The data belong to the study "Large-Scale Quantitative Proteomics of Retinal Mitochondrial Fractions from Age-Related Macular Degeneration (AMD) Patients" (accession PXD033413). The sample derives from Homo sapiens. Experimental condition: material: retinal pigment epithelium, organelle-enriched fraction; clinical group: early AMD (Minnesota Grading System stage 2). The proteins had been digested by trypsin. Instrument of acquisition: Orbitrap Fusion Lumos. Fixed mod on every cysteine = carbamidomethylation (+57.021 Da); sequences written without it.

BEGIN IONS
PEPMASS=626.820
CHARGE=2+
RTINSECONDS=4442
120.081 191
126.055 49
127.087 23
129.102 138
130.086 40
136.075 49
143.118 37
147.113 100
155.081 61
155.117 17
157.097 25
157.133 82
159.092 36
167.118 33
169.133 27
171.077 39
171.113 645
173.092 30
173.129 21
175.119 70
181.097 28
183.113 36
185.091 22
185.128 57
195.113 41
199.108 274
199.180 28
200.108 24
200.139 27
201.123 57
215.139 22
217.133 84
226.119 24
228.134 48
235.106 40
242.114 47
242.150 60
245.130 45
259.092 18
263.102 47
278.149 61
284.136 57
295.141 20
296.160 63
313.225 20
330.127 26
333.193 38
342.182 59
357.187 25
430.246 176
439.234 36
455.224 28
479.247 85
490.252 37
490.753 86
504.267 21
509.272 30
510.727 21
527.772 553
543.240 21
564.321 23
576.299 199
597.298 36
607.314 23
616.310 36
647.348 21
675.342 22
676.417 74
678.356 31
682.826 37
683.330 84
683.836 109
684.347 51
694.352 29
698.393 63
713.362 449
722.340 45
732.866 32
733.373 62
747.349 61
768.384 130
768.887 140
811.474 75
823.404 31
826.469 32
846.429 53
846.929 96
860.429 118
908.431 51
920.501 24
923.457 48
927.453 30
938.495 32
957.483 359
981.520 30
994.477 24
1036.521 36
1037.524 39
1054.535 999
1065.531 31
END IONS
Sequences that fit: {"TPPPFPGEPWK": 0.99}
Intensity explained: 64%
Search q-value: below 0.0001
Taxon: Homo sapiens
Measured neutral mass: 1251.625 Da
Residues the ladder does not order: none
Identified fragments: 1054.54 is y9, 171.11 is a2, 527.77 is y9^2, 713.36 is y6, 957.48 is y8, 199.11 is b2, 576.30 is y10^2, 120.08 is Imm-F, 430.25 is y3, 129.10 is y1-18, 860.43 is y7, 147.11 is y1, 479.25 is y8^2, 217.13 is int. PF-28, 296.16 is b3, 155.08 is int. PG, 278.15 is b3-18, 342.18 is int. PPF, 245.13 is int. PF, 195.11 is int. PP, 130.09 is y1-17, 1037.52 is y9-18+i, 333.19 is y2, 616.31 is y5, 159.09 is Imm-W, 439.23 is int. PPPF, 1036.52 is y9-18, 167.12 is int. PP-28, 823.40 is b8, 694.35 is b7, 181.10 is b2-18, 357.19 is y6^2, 127.09 is int. PG-28